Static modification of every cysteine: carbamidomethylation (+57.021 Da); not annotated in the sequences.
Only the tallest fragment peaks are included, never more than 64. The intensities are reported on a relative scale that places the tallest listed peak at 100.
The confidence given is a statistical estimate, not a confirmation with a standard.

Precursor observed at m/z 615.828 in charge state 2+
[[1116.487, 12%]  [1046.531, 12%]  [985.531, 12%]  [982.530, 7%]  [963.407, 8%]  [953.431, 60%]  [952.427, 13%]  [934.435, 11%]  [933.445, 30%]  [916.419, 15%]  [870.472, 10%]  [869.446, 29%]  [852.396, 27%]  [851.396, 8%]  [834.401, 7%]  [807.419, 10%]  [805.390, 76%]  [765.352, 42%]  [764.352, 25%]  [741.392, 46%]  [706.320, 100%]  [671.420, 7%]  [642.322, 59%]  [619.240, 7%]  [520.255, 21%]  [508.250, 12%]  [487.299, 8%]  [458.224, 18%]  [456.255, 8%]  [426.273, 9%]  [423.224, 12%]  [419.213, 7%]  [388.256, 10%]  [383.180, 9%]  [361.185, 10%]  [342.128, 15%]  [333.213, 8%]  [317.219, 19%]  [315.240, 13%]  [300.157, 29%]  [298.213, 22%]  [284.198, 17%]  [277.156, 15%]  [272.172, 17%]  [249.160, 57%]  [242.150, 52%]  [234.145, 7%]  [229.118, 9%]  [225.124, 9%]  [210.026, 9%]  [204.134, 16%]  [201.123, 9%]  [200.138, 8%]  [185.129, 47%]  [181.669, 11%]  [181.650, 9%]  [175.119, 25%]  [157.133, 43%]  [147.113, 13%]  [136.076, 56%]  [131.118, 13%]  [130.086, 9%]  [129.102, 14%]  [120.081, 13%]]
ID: ALLQVGETM(ox)PR
Estimated confidence: 99%
Other possibilities: none close
Mods: oxidation on M9; Calculated monoisotopic mass: 1229.6438 Da; Share of listed intensity explained: 44%; Bond coverage: 7 of 10; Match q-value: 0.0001; Source protein: Monoacylglycerol lipase (Rv0183, O07427); Residues: 199-209; Observed mass: 1229.641 Da; Residues the ladder does not order: A1-L2, G6-E7, T8-M9
Ions assigned:
a2: 157.133
y1: 175.119
b2: 185.129
y2: 272.172
b3: 298.213
b4: 426.273
y4-CH4SO: 456.255
y8-H2O 2+: 458.224
y4: 520.255
y6-CH4SO: 642.322
y6: 706.320
y7-CH4SO: 741.392
y7: 805.390
y8-CH4SO: 869.446
y8-NH3: 916.419
y8: 933.445
y9-CH4SO: 982.530
y9: 1046.531
Likely also present: LYTSPEDFEK, 2+, precursor 614.79. Ions: y1 147.113, b2 277.156, y3 423.224, y6 764.352, y8 952.427, b8 953.431

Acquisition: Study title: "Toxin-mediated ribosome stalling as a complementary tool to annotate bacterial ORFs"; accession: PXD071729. Sample organism: Mycobacterium tuberculosis H37Rv. The proteins underwent trypsin digestion. Analysis was carried out on Orbitrap Eclipse.